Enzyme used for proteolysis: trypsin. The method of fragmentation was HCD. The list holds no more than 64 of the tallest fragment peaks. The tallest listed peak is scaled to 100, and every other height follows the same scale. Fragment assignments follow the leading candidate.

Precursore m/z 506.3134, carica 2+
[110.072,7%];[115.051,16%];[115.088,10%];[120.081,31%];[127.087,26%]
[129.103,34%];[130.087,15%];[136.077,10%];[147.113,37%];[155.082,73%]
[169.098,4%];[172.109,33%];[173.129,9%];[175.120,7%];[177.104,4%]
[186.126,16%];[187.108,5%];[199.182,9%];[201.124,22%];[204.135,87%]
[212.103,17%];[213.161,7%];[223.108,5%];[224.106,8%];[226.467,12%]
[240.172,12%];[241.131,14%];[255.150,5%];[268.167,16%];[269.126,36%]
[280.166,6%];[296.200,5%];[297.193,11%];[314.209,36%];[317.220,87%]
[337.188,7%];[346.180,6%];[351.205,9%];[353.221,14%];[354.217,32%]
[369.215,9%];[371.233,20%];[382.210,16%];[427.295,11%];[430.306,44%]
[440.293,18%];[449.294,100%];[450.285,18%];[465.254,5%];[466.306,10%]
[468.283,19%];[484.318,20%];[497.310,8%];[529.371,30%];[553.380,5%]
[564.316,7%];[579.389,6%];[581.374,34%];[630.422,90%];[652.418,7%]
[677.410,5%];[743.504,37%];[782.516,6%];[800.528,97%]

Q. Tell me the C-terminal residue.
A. Lysine, written K.

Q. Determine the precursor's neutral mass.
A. By the relation M = (m/z − 1.00728) × 2, M is 1010.612 Da.

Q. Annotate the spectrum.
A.
  147.113 y(1) +K
  204.135 y(2) +G
  317.220 y(3) +L
  430.306 y(4) +L
  630.422 y(6) +SL
  743.504 y(7) +L
  800.528 y(8) +G
  212.103 b(2) +PN
  269.126 b(3) +G
  382.210 b(4) +L
  129.103 y(1)-H2O
  130.087 y(1)-NH3
  186.126 y(2)-H2O
  187.108 y(2)-NH3
  782.516 y(8)-H2O
  564.316 b(6)-H2O
  241.131 a(3)
  354.217 a(4)
  497.310 precursor-H2O 2+
  173.129 int(LS-CO)
  201.124 int(LS)
  296.200 int(LSL-H2O)
  314.209 int(LSL)
  371.233 int(GLSL)
  427.295 int(LSLL)

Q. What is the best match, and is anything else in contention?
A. PNGLSLLLGK
Confidence: secure

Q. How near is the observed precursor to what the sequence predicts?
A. m/z (calc) = 506.3135; error = -0.2 ppm.

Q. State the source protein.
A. Uncharacterized protein (LOC123087803, A0A3B6HZD4), residues 2220 to 2229.